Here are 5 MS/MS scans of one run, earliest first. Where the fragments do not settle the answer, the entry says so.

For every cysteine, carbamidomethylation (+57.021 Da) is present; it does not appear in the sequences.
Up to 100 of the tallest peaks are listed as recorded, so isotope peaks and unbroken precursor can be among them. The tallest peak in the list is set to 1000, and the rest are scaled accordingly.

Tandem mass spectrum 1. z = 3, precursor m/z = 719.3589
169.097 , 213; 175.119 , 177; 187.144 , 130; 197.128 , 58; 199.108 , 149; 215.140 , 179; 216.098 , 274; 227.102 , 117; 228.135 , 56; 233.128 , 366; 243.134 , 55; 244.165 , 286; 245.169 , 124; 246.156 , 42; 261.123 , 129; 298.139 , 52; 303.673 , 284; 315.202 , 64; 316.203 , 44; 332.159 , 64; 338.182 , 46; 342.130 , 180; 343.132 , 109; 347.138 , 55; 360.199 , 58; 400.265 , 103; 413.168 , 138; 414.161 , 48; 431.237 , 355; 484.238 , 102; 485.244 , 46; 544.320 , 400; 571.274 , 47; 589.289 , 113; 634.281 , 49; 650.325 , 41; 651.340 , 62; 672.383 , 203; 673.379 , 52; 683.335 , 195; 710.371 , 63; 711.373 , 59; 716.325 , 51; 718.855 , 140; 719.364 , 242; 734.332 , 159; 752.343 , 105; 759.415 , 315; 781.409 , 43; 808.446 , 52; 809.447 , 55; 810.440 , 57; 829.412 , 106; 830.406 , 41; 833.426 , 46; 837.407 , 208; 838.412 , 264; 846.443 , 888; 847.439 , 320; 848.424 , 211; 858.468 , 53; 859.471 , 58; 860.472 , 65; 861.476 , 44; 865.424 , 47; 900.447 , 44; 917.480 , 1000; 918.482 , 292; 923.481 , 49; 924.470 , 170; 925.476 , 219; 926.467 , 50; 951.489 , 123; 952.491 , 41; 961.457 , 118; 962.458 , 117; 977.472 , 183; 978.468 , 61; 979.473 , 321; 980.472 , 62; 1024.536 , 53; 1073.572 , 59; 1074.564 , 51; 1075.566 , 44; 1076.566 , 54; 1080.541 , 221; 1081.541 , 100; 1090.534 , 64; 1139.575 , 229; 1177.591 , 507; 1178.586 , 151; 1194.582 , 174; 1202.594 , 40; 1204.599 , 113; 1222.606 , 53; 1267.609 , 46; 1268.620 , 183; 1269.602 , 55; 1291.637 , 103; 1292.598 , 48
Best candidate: LTEGTSYINPYASSQIANAR (prob. 0.99)
Mods: none; Precursor neutral mass: 2155.055 Da; Order not fixed by the main ion series: L1-T2, E3-S6
Assigned peaks: 175.119 -> y1 | 187.144 -> a2 | 197.128 -> b2-18 | 215.140 -> b2 | 216.098 -> int(SQ) | 228.135 -> int(IN) | 233.128 -> int(PY-28) | 246.156 -> y2 | 261.123 -> int(PY) | 332.159 -> int(PYA) | 360.199 -> y3 | 431.237 -> y4 | 484.238 -> b5-18 | 485.244 -> b5-18 13C | 544.320 -> y5 | 571.274 -> b6-18 | 589.289 -> b6 | 634.281 -> int(PYASSQ) | 672.383 -> y6 | 734.332 -> b7-18 | 752.343 -> b7 | 759.415 -> y7 | 829.412 -> y8-17 | 846.443 -> y8 | 847.439 -> y8 13C | 865.424 -> b8 | 900.447 -> y9-17 | 917.480 -> y9 | 918.482 -> y9 13C | 961.457 -> b9-18 | 962.458 -> b9-18 13C | 979.473 -> b9 | 980.472 -> b9 13C | 1080.541 -> y10 | 1081.541 -> y10 13C | 1177.591 -> y11 | 1178.586 -> y11 13C | 1291.637 -> y12

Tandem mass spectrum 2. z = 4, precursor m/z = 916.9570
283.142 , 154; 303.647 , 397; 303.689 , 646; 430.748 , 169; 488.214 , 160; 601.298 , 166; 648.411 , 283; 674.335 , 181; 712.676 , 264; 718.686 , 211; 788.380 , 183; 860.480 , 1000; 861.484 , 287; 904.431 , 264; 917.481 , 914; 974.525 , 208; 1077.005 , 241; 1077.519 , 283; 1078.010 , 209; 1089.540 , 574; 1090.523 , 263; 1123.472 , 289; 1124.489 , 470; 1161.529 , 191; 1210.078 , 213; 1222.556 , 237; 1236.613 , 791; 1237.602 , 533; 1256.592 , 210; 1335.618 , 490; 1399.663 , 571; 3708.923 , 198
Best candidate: EFKDYLTPDRFTHSSITNIYFDNPDFQLIK (prob. 0.60)
Precursor neutral mass: 3663.799 Da
Assigned peaks: 430.748 -> y7^2+ | 648.411 -> y5 | 860.480 -> y7 | 861.484 -> y7 13C | 904.431 -> b15-17^2+ | 974.525 -> y8 | 1077.005 -> b18^2+ | 1089.540 -> y9 | 1236.613 -> y10 | 1399.663 -> y11

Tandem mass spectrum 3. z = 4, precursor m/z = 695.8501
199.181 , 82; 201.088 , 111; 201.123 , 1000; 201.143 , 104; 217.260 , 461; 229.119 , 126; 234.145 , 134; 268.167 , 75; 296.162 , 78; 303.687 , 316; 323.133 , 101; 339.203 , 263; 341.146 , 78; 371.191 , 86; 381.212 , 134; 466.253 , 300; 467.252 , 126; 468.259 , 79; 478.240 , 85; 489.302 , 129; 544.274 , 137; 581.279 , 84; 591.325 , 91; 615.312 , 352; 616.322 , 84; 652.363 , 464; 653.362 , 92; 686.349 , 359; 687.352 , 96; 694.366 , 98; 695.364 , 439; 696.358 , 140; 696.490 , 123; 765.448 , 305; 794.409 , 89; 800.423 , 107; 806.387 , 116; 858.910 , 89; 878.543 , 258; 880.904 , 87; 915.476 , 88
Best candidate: AEMEYQQSESHLQELVLLYTQLK (prob. 0.60)
Precursor neutral mass: 2779.371 Da
Assigned peaks: 201.088 -> b2 | 371.191 -> int(LQE) | 489.302 -> y4 | 652.363 -> y5 | 653.362 -> y5 13C | 765.448 -> y6 | 878.543 -> y7

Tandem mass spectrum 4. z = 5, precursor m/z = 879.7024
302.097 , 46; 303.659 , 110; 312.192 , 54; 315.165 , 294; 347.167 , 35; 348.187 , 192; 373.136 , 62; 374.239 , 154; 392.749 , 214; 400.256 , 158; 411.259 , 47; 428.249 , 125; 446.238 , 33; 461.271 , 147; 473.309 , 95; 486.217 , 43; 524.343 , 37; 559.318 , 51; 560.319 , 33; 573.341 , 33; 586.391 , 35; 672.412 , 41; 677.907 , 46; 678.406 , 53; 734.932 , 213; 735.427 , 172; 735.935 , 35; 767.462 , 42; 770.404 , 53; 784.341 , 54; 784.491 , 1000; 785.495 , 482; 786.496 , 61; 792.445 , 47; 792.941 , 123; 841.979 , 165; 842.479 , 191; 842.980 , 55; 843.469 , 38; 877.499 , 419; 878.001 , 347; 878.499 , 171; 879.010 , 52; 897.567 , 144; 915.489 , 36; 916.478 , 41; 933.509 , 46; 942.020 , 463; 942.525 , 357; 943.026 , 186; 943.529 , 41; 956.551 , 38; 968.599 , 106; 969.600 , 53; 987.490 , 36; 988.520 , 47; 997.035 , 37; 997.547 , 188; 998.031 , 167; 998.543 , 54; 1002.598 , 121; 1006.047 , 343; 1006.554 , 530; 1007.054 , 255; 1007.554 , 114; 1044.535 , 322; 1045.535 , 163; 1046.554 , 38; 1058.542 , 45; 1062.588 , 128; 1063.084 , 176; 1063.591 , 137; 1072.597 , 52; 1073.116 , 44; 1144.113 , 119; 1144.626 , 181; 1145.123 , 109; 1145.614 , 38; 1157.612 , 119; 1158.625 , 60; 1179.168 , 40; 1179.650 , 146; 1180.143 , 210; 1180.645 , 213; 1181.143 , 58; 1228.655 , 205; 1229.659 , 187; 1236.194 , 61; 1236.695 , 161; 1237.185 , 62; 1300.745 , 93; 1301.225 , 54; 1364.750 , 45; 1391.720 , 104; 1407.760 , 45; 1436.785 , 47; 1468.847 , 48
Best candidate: ISNIQDVLPLLEEVLKTNRPLLIIADDVDGEALPTLVLNK (prob. 0.90)
Mods: none; Protein's organism: Streptococcus mutans; Precursor neutral mass: 4393.476 Da; Order not fixed by the main ion series: I1-N3, Q5-V7, L8-A32, L38-K40
Assigned peaks: 302.097 -> int(ADD) | 312.192 -> int(LPT) | 315.165 -> b3 | 373.136 -> int(DGEA) | 374.239 -> y3 | 392.749 -> y7^2+ | 400.256 -> a4 | 411.259 -> int(PTLV) | 428.249 -> b4 | 473.309 -> y4 | 524.343 -> int(PTLVL) | 586.391 -> y5 | 767.462 -> y7-17 | 770.404 -> b7 | 784.491 -> y7 | 785.495 -> y7 13C | 786.496 -> y7 13C2 | 897.567 -> y8 | 1179.168 -> y22-18^2+ | 1236.194 -> y23-18^2+ | 1236.695 -> b34^3+
Apparently also in the isolation window: AVAGFLLENEIAYIQEAVDNPVRPFIAILGGSK [z=4] - 348.187 -> y4 | 446.238 -> b5 | 461.271 -> y5 | 559.318 -> b6 | 915.489 -> b9 | 1002.598 -> y10 | 1044.535 -> b10 | 1157.612 -> b11 | 1228.655 -> b12 | 1391.720 -> b13

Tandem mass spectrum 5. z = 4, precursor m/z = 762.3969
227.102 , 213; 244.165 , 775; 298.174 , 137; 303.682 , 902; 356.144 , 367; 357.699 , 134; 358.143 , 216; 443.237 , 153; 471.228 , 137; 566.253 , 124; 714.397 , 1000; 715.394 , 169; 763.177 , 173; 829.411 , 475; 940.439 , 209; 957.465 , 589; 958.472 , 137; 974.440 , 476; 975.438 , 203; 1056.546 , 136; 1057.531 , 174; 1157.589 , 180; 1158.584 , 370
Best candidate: LAAEFSPEELAQYILTLTVQDPEMLPK (prob. 0.90)
Mods: none; Protein's organism: Streptococcus mutans; Precursor neutral mass: 3045.558 Da; Order not fixed by the main ion series: L1-E9, L10-A11, Q12-L17, P22-L25, P26-K27
Assigned peaks: 227.102 -> int(PE) | 244.165 -> y2 | 356.144 -> int(PEE) | 357.699 -> y6^2+ | 358.143 -> int(PEM) | 471.228 -> int(PEML) | 714.397 -> y6 | 829.411 -> y7 | 940.439 -> y8-17 | 957.465 -> y8 | 958.472 -> y8 13C | 974.440 -> b9 | 975.438 -> b9 13C | 1056.546 -> y9 | 1157.589 -> y10 | 1158.584 -> b11

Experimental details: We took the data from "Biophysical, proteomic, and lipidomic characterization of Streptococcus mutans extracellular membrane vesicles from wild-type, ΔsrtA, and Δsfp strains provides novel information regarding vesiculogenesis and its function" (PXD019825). The sample was sourced from Streptococcus mutans serotype C. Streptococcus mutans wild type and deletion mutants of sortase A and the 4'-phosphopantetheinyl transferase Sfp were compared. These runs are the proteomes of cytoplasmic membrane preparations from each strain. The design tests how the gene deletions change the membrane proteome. Recorded for this sample: material: cytoplasmic membrane; medium: Terleckyj defined medium; genotype: wild type. The digest was prepared with trypsin. Instrument for these spectra: Q Exactive HF.